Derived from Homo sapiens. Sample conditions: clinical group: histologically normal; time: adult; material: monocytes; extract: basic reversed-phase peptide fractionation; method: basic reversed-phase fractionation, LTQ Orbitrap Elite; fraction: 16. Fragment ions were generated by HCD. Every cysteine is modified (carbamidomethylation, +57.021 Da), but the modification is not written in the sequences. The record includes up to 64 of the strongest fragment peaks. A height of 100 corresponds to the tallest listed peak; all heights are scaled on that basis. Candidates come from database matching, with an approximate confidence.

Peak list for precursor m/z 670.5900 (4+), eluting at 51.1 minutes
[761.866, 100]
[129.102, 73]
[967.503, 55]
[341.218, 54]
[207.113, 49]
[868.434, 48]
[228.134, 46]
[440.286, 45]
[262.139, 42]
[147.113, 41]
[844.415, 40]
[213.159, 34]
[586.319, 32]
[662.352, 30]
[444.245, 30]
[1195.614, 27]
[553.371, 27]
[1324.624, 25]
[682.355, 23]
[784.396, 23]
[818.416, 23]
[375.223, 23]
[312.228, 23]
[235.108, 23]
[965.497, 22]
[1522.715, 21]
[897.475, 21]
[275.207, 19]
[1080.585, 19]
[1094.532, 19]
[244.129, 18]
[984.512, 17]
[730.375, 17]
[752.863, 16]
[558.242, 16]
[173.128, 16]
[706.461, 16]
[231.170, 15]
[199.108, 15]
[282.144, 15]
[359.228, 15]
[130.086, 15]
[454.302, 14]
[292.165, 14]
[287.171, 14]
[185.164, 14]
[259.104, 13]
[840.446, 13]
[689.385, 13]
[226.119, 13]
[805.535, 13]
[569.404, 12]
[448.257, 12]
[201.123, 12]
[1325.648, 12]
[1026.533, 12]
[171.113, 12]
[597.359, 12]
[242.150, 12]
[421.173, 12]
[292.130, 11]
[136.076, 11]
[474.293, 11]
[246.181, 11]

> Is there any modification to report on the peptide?
No, nothing to report.

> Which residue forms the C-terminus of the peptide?
It is lysine (K).

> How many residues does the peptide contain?
Residues: 25.

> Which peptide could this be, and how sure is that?
KDSVGVSGNLSLPTTEEFEDDAIKK - firm, 99%

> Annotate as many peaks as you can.
y13^2 761.866
y1-H2O 129.102
y1 147.113
b9 844.415
b6 586.319
y11 1324.624
b16-H2O^2 784.396
y7 818.416
y8 965.497
y13 1522.715
y2 275.207
y9 1094.532
b2 244.129
b8 730.375
y13-H2O^2 752.863
int. PTTEE 558.242
y1-NH3 130.086
int. SGN 259.104
y6 689.385
b2-H2O 226.119

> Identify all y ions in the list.
y1, y2, y6, y7, y8, y9, y11 and y13.

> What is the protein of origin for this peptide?
Caspase-1 (CASP1, P29466), residues 296 to 320.

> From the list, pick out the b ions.
b2, b6, b8 and b9.

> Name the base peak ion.
At m/z 761.866: y13^2, corresponding to the last 13 residues (PTTEEFEDDAIKK), charge 2+.